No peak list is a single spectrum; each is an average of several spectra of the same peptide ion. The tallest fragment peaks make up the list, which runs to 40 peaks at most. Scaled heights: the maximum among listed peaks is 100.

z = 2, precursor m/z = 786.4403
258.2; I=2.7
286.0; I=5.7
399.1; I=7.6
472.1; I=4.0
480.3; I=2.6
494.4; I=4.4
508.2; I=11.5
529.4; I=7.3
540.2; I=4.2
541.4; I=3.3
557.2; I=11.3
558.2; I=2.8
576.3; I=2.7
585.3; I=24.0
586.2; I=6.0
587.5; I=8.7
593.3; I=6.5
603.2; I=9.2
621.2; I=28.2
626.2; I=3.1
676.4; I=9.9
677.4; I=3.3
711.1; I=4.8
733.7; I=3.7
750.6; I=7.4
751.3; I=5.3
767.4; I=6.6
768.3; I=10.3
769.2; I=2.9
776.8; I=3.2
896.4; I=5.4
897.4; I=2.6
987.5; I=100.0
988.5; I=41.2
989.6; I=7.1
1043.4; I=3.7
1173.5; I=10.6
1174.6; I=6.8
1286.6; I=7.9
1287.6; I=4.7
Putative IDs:
1) WVLWPTLFPVASR: probable, 90%
Modifications: none
Chemical formula: C79H114N18O16
Intensity explained: 68%
Cleavages seen: 5 of 12
Peak assignments:
529.4 y5
676.4 y6
987.5 y9
494.4 y9^2
1173.5 y10
587.5 y10^2
1286.6 y11
286.0 b2
399.1 b3
585.3 b4
896.4 b7
1043.4 b8
258.2 a2
557.2 a4
586.2 b4 13C
677.4 y6 13C
897.4 b7 13C
988.5 y9 13C
1174.6 y10 13C
1287.6 y11 13C

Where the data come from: This sample is of Rattus norvegicus origin. Tandem mass spectra were obtained by CID. Fragments were measured at unit resolution, so match them within 0.5 m/z.